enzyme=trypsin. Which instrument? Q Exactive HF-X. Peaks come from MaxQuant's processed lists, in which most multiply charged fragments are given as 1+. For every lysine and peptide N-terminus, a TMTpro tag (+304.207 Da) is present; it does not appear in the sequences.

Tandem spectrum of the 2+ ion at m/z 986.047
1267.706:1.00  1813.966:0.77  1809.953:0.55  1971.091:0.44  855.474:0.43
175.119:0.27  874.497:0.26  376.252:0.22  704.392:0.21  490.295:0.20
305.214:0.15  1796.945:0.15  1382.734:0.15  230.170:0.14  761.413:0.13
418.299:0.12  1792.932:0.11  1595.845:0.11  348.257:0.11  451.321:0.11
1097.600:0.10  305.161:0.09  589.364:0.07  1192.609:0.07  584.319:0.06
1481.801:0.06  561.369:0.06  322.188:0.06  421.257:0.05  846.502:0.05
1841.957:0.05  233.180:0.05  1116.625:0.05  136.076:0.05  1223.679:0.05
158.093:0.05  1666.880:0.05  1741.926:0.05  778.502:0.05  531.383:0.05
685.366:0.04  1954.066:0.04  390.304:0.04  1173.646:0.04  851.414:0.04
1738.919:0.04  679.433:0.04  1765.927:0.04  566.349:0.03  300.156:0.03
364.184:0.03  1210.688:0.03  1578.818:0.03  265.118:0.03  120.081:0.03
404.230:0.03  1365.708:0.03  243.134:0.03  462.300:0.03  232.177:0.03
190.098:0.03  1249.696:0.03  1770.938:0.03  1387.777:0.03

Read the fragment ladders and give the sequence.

The neutral mass is 1970.079 Da for the 2+ precursor at m/z 986.047.

Starting from water plus a proton (19.018), the y series reads from the C-terminus:
y1 175.119: +156.101 = R
y2 322.188: +147.069 = F
y3 421.257: +99.069 = V
y4 584.319: +163.062 = Y
y5 685.366: +101.047 = T
y7 855.474: +170.108 = tentatively A + V, or G + L/I, order unknown
y9 1097.600: +242.126 = tentatively E + L/I, order unknown
y10 1210.688: +113.088 = L/I
y11 1267.706: +57.018 = G
y12 1382.734: +115.028 = D
y13 1481.801: +99.067 = V
y14 1595.845: +114.044 = N
What remains between the final y ion and the whole peptide (MH+)? 375.24 = A with the terminal +304.21

The b ladder begins at 1.007 (a proton) and is read from the N-terminus:
b1 376.252: +375.245 = A with the terminal +304.21
b2 490.295: +114.043 = N
b3 589.364: +99.069 = V
b4 704.392: +115.028 = D
b5 761.413: +57.021 = G
b6 874.497: +113.084 = L/I
b8 1116.625: +242.128 = tentatively E + L/I, order unknown
b9 1173.646: +57.021 = G
b11 1387.777: +214.131 = tentatively L/I + T, order unknown

b 1173.646 plus y 685.366 differs from the neutral mass plus two protons by 113.08 = L/I

Result: ANVDGL[242.128]GLTYVFR, incomplete where a mass is shown. Read L as L or I.

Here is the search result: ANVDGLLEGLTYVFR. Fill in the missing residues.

242.128 = LE (calculated 242.127)
Its calculated mass is 1970.080 Da, and the precursor gives 1970.079.

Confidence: 99%
Fragment annotation: imm(F) (120.081), imm(Y) (136.076), y1-NH3 (158.093), y1 (175.119), internal LE (243.134), internal TY (265.118), internal LEG (300.156), y2-NH3 (305.161), whole tag (305.214), y2 (322.188), a1 (348.257), b1 (376.252), y3-NH3 (404.230), y3 (421.257), a2 (462.300), b2 (490.295), a3 (561.369), y4 (584.319), b3 (589.364), y5 (685.366), b4 (704.392), b5 (761.413), a6 (846.502), y7 (855.474), b6 (874.497), y9 (1097.600), b8 (1116.625), b9 (1173.646), y10 (1210.688), y11-H2O (1249.696), y11 (1267.706), y12-NH3 (1365.708), y12 (1382.734), b11 (1387.777), y13 (1481.801), y14-NH3 (1578.818), y14 (1595.845), prec (1971.091)